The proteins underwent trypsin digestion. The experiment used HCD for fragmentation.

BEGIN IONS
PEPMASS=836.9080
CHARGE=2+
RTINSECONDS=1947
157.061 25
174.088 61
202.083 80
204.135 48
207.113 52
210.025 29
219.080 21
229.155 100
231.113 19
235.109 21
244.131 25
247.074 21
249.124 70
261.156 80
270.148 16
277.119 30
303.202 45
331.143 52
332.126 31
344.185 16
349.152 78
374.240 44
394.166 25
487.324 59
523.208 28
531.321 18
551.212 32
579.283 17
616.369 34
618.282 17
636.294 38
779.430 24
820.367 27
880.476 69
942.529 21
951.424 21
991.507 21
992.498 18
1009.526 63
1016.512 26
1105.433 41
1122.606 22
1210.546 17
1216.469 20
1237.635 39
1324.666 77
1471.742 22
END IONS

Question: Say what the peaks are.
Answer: {"261.16": "y2", "202.08": "b2", "349.15": "b3", "1324.67": "y11", "880.48": "y7", "1009.53": "y8", "174.09": "a2", "487.32": "y4", "207.11": "int. SF-CO", "331.14": "b3-H2O", "374.24": "y3", "1237.64": "y10", "616.37": "y5", "551.21": "b5", "332.13": "b3-NH3", "523.21": "int. ETYE", "244.13": "y2-NH3", "779.43": "y6", "1122.61": "y9", "1471.74": "y12", "235.11": "int. SF", "991.51": "y8-H2O", "992.50": "y8-NH3", "344.19": "int. IET"}

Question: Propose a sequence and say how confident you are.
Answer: NSFSDIETYELINK
Confidence in the match: very strong, 99%
Competing matches: none